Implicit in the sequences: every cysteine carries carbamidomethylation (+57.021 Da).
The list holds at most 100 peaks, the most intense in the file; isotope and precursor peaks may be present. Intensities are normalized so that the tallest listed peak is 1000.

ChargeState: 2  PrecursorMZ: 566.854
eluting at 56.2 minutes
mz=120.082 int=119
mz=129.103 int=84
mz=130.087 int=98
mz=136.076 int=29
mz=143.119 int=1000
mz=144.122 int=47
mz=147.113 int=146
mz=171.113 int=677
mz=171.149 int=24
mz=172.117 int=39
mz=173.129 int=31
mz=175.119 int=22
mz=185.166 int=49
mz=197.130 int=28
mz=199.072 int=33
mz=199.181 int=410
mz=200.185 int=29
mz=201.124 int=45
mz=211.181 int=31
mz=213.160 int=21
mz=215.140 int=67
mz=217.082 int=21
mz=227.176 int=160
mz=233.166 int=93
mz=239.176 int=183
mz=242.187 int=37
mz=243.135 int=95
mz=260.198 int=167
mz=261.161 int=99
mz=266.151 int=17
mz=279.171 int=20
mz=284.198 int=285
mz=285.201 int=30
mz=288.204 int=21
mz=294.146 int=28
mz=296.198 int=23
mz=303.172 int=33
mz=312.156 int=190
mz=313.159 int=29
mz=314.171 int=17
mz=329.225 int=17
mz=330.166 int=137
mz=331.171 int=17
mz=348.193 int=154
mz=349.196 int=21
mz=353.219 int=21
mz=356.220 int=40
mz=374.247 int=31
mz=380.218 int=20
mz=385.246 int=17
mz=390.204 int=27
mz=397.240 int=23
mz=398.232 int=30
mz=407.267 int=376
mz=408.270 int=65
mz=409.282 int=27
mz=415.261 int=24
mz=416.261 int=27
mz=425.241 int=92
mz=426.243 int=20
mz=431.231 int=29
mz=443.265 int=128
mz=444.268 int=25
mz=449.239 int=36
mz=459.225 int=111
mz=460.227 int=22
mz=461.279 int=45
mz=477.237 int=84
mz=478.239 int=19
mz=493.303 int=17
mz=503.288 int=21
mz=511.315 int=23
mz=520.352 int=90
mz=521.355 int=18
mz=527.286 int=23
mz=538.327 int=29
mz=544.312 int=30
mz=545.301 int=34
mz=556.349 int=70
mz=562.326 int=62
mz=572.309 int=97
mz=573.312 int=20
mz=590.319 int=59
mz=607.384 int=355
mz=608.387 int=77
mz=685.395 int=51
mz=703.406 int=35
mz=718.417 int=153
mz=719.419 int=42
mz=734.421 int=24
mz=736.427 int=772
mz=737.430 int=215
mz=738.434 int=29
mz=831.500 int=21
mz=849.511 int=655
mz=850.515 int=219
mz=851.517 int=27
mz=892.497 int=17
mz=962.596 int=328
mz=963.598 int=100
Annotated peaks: imm(F) = 120.082, y(1)-H2O = 129.103, y(1)-NH3 = 130.087, a(2) = 143.119, a(2) M+1 = 144.122, y(1) = 147.113, b(2) = 171.113, b(2) M+1 = 172.117, int. SI-CO = 173.129, int. VI-CO = 185.166, int. ES-H2O = 199.072, int. IL-CO = 199.181, int. IL-CO M+1 = 200.185, int. SI = 201.124, int. VI = 213.160, int. LE-CO = 215.140, int. ES = 217.082, int. IL = 227.176, int. IF-CO = 233.166, y(2)-H2O = 242.187, int. LE = 243.135, y(2) = 260.198, int. IF = 261.161, b(3) = 284.198, b(3) M+1 = 285.201, int. LES-H2O = 312.156, int. LES-H2O M+1 = 313.159, int. LES = 330.166, int. LES M+1 = 331.171, int. SIF = 348.193, int. SIF M+1 = 349.196, int. ILE = 356.220, int. IFL = 374.247, y(3) = 407.267, y(3) M+1 = 408.270, int. SIFL = 461.279, int. ESIF = 477.237, int. ESIF M+1 = 478.239, y(4) = 520.352, y(4) M+1 = 521.355, y(5) = 607.384, y(5) M+1 = 608.387, y(6)-H2O = 718.417, y(6)-H2O M+1 = 719.419, y(6) = 736.427, y(6) M+1 = 737.430, y(6) M+2 = 738.434, y(7)-H2O = 831.500, y(7) = 849.511, y(7) M+1 = 850.515, y(7) M+2 = 851.517, y(8) = 962.596, y(8) M+1 = 963.598
Leading candidate: AVILESIFLK (confidence 0.99)
Modifications: none; Chemical formula: C55H93N11O14; Share of listed intensity explained: 82%; Protein match: Tyrosine-protein kinase BTK (BTK, Q06187); Location: 3-12; Neutral mass: 1131.693 Da

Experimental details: The sample was taken from Homo sapiens. The spectra were recorded with HCD fragmentation.